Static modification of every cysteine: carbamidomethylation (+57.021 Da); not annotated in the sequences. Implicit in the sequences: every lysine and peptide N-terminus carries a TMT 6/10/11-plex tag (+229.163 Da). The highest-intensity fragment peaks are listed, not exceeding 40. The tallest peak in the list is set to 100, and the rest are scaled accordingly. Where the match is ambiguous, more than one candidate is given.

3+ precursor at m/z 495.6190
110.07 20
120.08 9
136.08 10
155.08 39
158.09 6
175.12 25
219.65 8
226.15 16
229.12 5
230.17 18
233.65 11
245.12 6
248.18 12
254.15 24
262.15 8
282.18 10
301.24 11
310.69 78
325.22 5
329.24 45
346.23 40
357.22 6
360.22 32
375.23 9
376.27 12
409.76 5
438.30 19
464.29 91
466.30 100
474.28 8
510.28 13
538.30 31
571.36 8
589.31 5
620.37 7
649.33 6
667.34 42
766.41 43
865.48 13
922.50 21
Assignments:
- y1, 175.12
- y2, 262.15
- y3, 375.23
- y4, 538.30
- y5, 667.34
- y6, 766.41
- y7, 865.48
- y8, 922.50
- y9²⁺, 510.28
- b1, 329.24
- b2, 466.30
- b2²⁺, 233.65
- b3²⁺, 282.18
- b4, 620.37
- b4²⁺, 310.69
- b5²⁺, 360.22
- b6²⁺, 409.76
- b7²⁺, 474.28
- y1-NH3, 158.09
- y2-NH3, 245.12
- y3-H2O, 357.22
- y5-H2O, 649.33
- a1, 301.24
- a2, 438.30
- int PG, 155.08
- int VE, 229.12
- int PGV, 254.15
- imm. H, 110.07
- imm. Y, 136.08
- tag ion, 230.17
Putative peptide: VHPGVVEYLSR 99%
Formula: C65[13C]4H110N17[15N]O18
Precursor error: +0.1 ppm
Bonds covered: 10 of 10

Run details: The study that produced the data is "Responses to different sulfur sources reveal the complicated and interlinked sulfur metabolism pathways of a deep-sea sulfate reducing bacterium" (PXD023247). Sample species: Oceanidesulfovibrio marinus. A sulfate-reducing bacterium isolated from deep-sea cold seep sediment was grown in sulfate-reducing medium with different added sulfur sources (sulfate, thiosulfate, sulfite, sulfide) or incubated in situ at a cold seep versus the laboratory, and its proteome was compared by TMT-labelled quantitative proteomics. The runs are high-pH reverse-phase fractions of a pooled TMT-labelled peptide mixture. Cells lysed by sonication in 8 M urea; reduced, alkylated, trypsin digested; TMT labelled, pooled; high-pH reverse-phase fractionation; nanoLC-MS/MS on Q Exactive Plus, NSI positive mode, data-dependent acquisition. The sample: run type: fraction series; strain: CS1; material: cells. The proteins were cleaved with trypsin. Spectra were recorded on Q Exactive Plus using HCD fragmentation.